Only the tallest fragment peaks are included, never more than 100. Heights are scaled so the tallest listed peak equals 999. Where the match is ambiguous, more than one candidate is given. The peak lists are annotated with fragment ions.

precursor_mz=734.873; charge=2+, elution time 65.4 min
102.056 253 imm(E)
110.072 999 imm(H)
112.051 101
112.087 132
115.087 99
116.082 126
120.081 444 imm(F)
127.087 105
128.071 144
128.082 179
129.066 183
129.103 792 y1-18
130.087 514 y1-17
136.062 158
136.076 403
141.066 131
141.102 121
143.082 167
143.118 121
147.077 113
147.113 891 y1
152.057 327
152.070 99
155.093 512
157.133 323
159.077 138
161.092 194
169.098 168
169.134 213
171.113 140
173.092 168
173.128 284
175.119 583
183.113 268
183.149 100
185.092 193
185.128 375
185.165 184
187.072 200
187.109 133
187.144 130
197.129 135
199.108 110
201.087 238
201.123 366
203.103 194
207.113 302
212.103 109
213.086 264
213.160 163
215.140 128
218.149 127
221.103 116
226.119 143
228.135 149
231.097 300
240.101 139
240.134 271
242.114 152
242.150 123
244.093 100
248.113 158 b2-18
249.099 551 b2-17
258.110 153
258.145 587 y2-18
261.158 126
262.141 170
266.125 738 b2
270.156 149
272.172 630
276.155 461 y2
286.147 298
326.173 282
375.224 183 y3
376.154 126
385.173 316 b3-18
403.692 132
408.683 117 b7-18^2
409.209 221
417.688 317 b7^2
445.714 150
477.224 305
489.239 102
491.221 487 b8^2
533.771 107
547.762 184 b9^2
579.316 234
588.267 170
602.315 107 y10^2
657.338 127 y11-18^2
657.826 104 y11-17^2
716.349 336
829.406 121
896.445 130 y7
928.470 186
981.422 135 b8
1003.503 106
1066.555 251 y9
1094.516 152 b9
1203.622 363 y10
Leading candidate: HQHGITC[+57.0215]FLVEK, 99%
Formula: C65H101N19O18S | Calculated mass: 1467.7293 Da | Share of listed intensity explained: 39% | Bonds covered: 8 of 11 | Protein match: Isovaleryl-CoA dehydrogenase, mitochondrial (ivd-1, G5EEH6) | Protein's organism: Caenorhabditis elegans | Measured neutral mass: 1467.731 Da

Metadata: The study's record names Caenorhabditis elegans and Homo sapiens. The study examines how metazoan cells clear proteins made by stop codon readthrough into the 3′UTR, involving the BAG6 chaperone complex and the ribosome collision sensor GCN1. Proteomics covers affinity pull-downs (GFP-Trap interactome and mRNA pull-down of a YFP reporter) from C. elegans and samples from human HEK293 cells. Protease for the digest: trypsin. How were the spectra acquired? On Q Exactive HF, using HCD.